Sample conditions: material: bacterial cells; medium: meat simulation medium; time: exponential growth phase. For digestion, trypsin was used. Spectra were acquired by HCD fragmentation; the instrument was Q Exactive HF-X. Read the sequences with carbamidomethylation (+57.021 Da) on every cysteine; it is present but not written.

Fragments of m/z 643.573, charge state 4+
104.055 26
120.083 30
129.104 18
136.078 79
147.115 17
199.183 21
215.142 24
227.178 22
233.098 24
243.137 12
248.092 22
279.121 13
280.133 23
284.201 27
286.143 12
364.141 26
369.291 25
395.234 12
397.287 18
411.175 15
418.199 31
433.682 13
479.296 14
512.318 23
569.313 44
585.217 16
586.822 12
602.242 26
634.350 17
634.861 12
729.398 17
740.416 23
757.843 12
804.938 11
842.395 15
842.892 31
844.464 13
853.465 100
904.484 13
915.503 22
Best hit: MGGQNNYTPEGTLDIDKDKVFTK
Posterior probability: 90%
Chemical formula: C111H175N29O39S | Calculated mass: 2570.2323 Da | Matched intensity: 47% | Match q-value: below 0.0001 | Species: Carnobacterium divergens | Neutral mass: 2570.263 Da | Order taken from the database: M1-N6, Y7-T8, G11-V20, F21-T22
Peak labels: 104.06 [imm M], 120.08 [imm F], 129.10 [y1-H2O], 136.08 [imm Y], 147.12 [y1], 215.14 [int TL], 395.23 [y3], 569.31 [y15^3], 585.22 [b6-NH3], 602.24 [b6], 740.42 [y13^2], 804.94 [y14^2], 844.46 [y15-H2O^2], 853.47 [y15^2]